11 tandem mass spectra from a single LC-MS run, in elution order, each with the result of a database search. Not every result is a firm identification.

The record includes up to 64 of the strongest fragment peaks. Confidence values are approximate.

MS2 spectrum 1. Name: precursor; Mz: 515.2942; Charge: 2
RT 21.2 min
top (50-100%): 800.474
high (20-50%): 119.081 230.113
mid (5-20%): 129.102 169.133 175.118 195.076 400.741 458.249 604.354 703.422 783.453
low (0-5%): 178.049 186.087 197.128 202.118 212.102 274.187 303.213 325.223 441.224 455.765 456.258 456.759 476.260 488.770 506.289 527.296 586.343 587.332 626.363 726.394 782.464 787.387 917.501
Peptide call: TQPVKW(ox)VR (90%)
Peak assignments: 169.133 [internal PV-CO] | 175.118 [y1] | 197.128 [internal PV] | 202.118 [a2] | 212.102 [b2-H2O] | 230.113 [b2] | 274.187 [y2] | 325.223 [internal PVK] | 400.741 [y6²⁺] | 456.258 [y7-NH3²⁺] | 456.759 [y7-NH3²⁺ iso1] | 458.249 [y3-H2O] | 476.260 [y3] | 506.289 [precursor-H2O²⁺] | 527.296 [internal PVKW(ox)] | 586.343 [y4-H2O] | 587.332 [y4-NH3] | 604.354 [y4] | 626.363 [internal PVKW(ox)V] | 703.422 [y5] | 783.453 [y6-NH3] | 800.474 [y6]

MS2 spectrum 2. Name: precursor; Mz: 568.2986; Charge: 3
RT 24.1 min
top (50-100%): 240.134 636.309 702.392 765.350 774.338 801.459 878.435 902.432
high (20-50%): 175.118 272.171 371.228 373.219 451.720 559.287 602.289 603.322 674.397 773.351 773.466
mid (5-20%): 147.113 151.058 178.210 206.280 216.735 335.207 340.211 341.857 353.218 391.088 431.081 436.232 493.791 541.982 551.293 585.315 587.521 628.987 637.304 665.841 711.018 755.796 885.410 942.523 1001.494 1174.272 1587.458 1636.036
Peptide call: RVPYSVVKGDNN(deam)TPR (95%)
Peak assignments: 175.118 [y1] | 272.171 [y2] | 373.219 [y3] | 451.720 [y8²⁺] | 493.791 [b9²⁺] | 585.315 [b5-H2O] | 602.289 [y5] | 603.322 [b5] | 665.841 [b12²⁺] | 674.397 [a6] | 702.392 [b6] | 773.466 [a7] | 774.338 [y7] | 801.459 [b7] | 885.410 [y8-NH3] | 902.432 [y8] | 1001.494 [y9]

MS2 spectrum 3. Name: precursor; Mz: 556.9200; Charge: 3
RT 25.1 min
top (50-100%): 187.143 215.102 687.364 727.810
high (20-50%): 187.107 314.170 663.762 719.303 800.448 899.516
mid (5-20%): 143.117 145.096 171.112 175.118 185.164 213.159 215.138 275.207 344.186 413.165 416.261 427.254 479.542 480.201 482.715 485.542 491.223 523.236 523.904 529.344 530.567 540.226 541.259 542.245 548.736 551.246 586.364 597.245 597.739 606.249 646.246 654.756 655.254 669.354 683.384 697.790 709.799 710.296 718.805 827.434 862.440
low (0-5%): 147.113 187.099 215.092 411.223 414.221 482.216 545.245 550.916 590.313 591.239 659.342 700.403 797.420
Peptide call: TIKDDDENNGLIQR with a calcium ion in place of two protons (+37.947 Da); the site is not settled (90%)
Peak assignments: 143.117 [internal GL-CO] | 171.112 [internal GL] | 175.118 [y1] | 187.143 [a2] | 215.138 [b2] | 416.261 [y3] | 482.216 [y8-H2O²⁺] | 485.542 [y12³⁺] | 491.223 [y8²⁺] | 523.236 [y13³⁺] | 529.344 [y4] | 540.226 [y9-NH3²⁺] | 548.736 [y9²⁺] | 550.916 [precursor-H2O³⁺] | 551.246 [precursor-NH3³⁺] | 586.364 [y5] | 597.245 [y10-H2O²⁺] | 597.739 [y10-NH3²⁺] | 606.249 [y10²⁺] | 654.756 [y11-H2O²⁺] | 655.254 [y11-NH3²⁺] | 663.762 [y11²⁺] | 683.384 [y6-NH3] | 700.403 [y6] | 718.805 [y12-H2O²⁺] | 719.303 [y12-NH3²⁺] | 727.810 [y12²⁺] | 797.420 [y7-NH3]

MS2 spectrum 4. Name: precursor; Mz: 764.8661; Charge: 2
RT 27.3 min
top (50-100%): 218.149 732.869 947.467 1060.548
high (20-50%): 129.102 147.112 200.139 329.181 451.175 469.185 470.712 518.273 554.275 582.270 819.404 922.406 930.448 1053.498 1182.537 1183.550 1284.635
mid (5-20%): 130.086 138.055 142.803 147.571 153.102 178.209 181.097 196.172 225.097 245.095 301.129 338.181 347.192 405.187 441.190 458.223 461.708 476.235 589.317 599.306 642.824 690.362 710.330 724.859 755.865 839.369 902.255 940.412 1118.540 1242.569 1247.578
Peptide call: (ac)-AMSHIQETIEEAK (85%); or another sequence or form (15%)
Peak assignments: 129.102 [y1-H2O] | 130.086 [y1-NH3] | 147.112 [y1] | 200.139 [y2-H2O] | 218.149 [y2] | 225.097 [internal SH] | 245.095 [b2] | 329.181 [y3-H2O] | 338.181 [internal SHI] | 347.192 [y3] | 441.190 [a4] | 451.175 [b4-H2O] | 458.223 [y4-H2O] | 461.708 [b8-H2O²⁺] | 469.185 [b4] | 470.712 [b8²⁺] | 476.235 [y4] | 554.275 [a5] | 582.270 [b5] | 589.317 [y5] | 599.306 [y10²⁺] | 642.824 [y11²⁺] | 690.362 [y6] | 710.330 [b6] | 755.865 [precursor-H2O²⁺] | 819.404 [y7] | 839.369 [b7] | 922.406 [b8-H2O] | 930.448 [y8-NH3] | 940.412 [b8] | 947.467 [y8] | 1053.498 [b9] | 1060.548 [y9] | 1182.537 [b10] | 1183.550 [b10 iso1] | 1284.635 [y11]

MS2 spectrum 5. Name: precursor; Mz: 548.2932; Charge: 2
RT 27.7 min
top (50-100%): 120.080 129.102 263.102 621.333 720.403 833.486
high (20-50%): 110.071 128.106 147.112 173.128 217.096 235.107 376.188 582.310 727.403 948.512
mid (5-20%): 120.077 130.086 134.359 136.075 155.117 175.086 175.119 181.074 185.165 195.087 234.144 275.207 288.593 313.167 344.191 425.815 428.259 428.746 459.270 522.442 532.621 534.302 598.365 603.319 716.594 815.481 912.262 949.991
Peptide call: FDLVSGW(ox)KK (75%); or another sequence or form (25%)
Peak assignments: 120.080 [imm. F] | 129.102 [y1-H2O] | 130.086 [y1-NH3] | 147.112 [y1] | 235.107 [a2] | 263.102 [b2] | 275.207 [y2] | 376.188 [b3] | 459.270 [y3-H2O] | 534.302 [y4] | 603.319 [y5-H2O] | 621.333 [y5] | 720.403 [y6] | 815.481 [y7-H2O] | 833.486 [y7] | 948.512 [y8]

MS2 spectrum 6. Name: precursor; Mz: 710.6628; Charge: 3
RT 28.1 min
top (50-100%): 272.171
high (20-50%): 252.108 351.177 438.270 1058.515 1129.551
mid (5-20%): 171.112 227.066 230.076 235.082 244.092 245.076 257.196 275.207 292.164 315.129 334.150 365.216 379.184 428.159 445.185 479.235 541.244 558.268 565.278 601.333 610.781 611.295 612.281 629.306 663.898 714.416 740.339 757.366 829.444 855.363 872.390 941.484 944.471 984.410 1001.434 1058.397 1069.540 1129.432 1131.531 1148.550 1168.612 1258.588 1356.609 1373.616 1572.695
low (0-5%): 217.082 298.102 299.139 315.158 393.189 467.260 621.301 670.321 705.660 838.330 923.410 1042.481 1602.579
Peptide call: (ac)-KNC(cam)LAQDEANDDLYYKK (90%)
Peak assignments: 171.112 [b1] | 217.082 [internal DE-CO] | 227.066 [internal DE-H2O] | 230.076 [internal ND] | 244.092 [internal QD] | 245.076 [internal DE] | 257.196 [y2-H2O] | 275.207 [y2] | 292.164 [internal YK] | 315.129 [internal AQD] | 315.158 [b5²⁺] | 379.184 [b6²⁺] | 428.159 [b3-NH3] | 438.270 [y3] | 445.185 [b3] | 541.244 [b4-NH3] | 558.268 [b4] | 565.278 [y9²⁺] | 601.333 [y4] | 611.295 [b5-H2O] | 612.281 [b5-NH3] | 629.306 [b5] | 714.416 [y5] | 740.339 [b6-NH3] | 757.366 [b6] | 829.444 [y6] | 855.363 [b7-NH3] | 872.390 [b7] | 923.410 [y15²⁺] | 944.471 [y7] | 984.410 [b8-NH3] | 1001.434 [b8] | 1058.515 [y8] | 1129.551 [y9] | 1258.588 [y10] | 1373.616 [y11]

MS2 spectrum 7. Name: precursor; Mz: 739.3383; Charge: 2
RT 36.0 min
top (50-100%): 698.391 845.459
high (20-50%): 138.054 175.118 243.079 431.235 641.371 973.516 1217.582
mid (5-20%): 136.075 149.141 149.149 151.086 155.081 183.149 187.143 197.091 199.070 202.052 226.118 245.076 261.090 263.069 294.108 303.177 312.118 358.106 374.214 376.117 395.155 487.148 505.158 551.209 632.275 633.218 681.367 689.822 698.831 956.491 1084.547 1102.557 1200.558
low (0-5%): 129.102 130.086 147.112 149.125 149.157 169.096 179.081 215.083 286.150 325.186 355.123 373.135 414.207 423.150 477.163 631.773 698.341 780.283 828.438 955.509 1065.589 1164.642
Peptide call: (ac)-AM(ox)DEQFGPLGAQR (75%); or another sequence or form (25%)
Peak assignments: 155.081 [internal GP] | 175.118 [y1] | 197.091 [b2-CH4SO] | 243.079 [b2-H2O] | 245.076 [internal DE] | 261.090 [b2] | 263.069 [internal M(ox)D] | 286.150 [y2-NH3] | 303.177 [y2] | 312.118 [b3-CH4SO] | 325.186 [internal GPLG] | 355.123 [internal DEQ-H2O] | 358.106 [b3-H2O] | 373.135 [internal DEQ] | 374.214 [y3] | 376.117 [b3] | 414.207 [y4-NH3] | 431.235 [y4] | 477.163 [a4] | 487.148 [b4-H2O] | 505.158 [b4] | 633.218 [b5] | 641.371 [y6] | 681.367 [y7-NH3] | 698.391 [y7] | 780.283 [b6] | 828.438 [y8-NH3] | 845.459 [y8] | 956.491 [y9-NH3] | 973.516 [y9] | 1084.547 [y10-H2O] | 1102.557 [y10] | 1200.558 [y11-NH3] | 1217.582 [y11]

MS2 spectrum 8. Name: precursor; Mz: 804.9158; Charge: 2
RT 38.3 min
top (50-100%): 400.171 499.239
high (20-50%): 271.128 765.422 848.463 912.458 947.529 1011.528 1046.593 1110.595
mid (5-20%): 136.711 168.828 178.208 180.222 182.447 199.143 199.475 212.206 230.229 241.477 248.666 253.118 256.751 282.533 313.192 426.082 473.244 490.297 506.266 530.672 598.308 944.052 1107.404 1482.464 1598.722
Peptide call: (ac)-LDEVVVM(ox)GFASQKK (85%); or another sequence or form (15%)
Peak assignments: 199.143 [internal VV] | 253.118 [b2-H2O] | 271.128 [b2] | 400.171 [b3] | 490.297 [y4] | 499.239 [b4] | 506.266 [y9²⁺] | 598.308 [b5] | 765.422 [y7] | 848.463 [y8-CH4SO] | 912.458 [y8] | 947.529 [y9-CH4SO] | 1011.528 [y9] | 1046.593 [y10-CH4SO] | 1110.595 [y10]

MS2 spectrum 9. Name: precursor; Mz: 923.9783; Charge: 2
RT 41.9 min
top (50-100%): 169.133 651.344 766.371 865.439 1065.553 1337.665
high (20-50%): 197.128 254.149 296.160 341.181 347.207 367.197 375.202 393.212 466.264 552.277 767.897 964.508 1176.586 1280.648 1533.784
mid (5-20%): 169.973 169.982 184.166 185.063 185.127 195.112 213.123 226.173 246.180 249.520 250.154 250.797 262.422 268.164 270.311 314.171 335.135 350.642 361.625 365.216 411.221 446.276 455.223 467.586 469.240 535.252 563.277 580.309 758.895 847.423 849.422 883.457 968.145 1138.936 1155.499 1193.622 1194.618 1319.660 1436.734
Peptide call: (ac)-IGTPVGSQTVVDANGYVK (85%); or another sequence or form (15%)
Peak assignments: 169.133 [internal PV-CO] | 185.127 [a2] | 195.112 [b2-H2O] | 197.128 [internal PV] | 213.123 [b2] | 246.180 [y2] | 254.149 [internal PVG] | 296.160 [b3-H2O] | 314.171 [b3] | 335.135 [internal NGY] | 341.181 [internal PVGS] | 393.212 [b4-H2O] | 411.221 [b4] | 466.264 [y4] | 469.240 [internal PVGSQ] | 563.277 [y5-NH3] | 580.309 [y5] | 651.344 [y6] | 766.371 [y7] | 847.423 [y8-H2O] | 865.439 [y8] | 883.457 [b9] | 964.508 [y9] | 1065.553 [y10] | 1176.586 [y11-NH3] | 1193.622 [y11] | 1194.618 [y11 iso1] | 1280.648 [y12] | 1319.660 [y13-H2O] | 1337.665 [y13] | 1436.734 [y14] | 1533.784 [y15]

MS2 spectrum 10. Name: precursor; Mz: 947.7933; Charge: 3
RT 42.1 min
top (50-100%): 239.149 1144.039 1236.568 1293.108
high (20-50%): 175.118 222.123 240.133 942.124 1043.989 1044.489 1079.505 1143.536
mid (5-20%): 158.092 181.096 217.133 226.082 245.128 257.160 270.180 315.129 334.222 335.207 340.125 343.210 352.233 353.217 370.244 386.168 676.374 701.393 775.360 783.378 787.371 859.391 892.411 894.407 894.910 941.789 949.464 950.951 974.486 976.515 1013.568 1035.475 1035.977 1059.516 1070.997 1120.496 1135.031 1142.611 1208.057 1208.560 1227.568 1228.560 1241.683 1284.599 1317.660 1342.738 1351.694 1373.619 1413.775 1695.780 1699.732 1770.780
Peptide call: QKIGEQAWIAYYNRGFEAW(kyn)TSYR (80%); or another sequence or form (20%)
Peak assignments: 158.092 [y1-NH3] | 175.118 [y1] | 239.149 [b2-H2O] | 240.133 [b2-NH3] | 257.160 [b2] | 315.129 [internal GEQ] | 352.233 [b3-H2O] | 353.217 [b3-NH3] | 370.244 [b3] | 386.168 [internal GEQA] | 787.371 [y6] | 894.407 [y14²⁺] | 894.910 [y14²⁺ iso1] | 941.789 [precursor-H2O³⁺] | 942.124 [precursor-NH3³⁺] | 950.951 [y15²⁺] | 1035.475 [y16-NH3²⁺] | 1035.977 [y16-NH3²⁺ iso1] | 1043.989 [y16²⁺] | 1044.489 [y16²⁺ iso1] | 1070.997 [y17-NH3²⁺] | 1079.505 [y17²⁺] | 1120.496 [y9] | 1135.031 [y18-NH3²⁺] | 1143.536 [y18²⁺] | 1144.039 [y18²⁺ iso1] | 1208.057 [y19²⁺] | 1208.560 [y19²⁺ iso1] | 1227.568 [y20-H2O²⁺] | 1236.568 [y20²⁺] | 1284.599 [y21-NH3²⁺] | 1293.108 [y21²⁺] | 1373.619 [y11-NH3] | 1699.732 [y13-NH3] | 1770.780 [y14-NH3]

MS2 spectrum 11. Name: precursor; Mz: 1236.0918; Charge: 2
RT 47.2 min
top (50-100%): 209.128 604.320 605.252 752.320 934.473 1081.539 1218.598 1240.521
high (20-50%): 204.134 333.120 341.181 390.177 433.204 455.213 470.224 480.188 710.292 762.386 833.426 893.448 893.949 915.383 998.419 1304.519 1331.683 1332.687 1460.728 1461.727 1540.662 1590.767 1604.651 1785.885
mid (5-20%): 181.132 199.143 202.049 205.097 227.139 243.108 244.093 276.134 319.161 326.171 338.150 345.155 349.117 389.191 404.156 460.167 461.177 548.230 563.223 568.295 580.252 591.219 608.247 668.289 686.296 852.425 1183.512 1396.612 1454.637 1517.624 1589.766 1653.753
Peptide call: (ac)-LANETDPVEEIHFTAGTPFNAR (75%); or another sequence or form (25%)
Peak assignments: 199.143 [a2] | 209.128 [b2-H2O] | 227.139 [b2] | 326.171 [internal PVE] | 341.181 [b3] | 455.213 [internal PVEE] | 460.167 [internal NETD] | 470.224 [b4] | 568.295 [internal PVEEI] | 604.320 [y5] | 668.289 [b6-H2O] | 686.296 [b6] | 762.386 [y7] | 833.426 [y8] | 893.448 [y16²⁺] | 893.949 [y16²⁺ iso1] | 934.473 [y9] | 1081.539 [y10] | 1218.598 [y11] | 1331.683 [y12] | 1332.687 [y12 iso1] | 1460.728 [y13] | 1461.727 [y13 iso1] | 1589.766 [y14] | 1590.767 [y14 iso1] | 1785.885 [y16]

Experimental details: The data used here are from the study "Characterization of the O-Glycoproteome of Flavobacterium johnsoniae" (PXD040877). Source species: Flavobacterium johnsoniae UW101. Recorded for this sample: strain: UW101; extract: SDS-PAGE gel bands, trypsin digest. The proteins had been digested by trypsin. MS used: Orbitrap Fusion Lumos.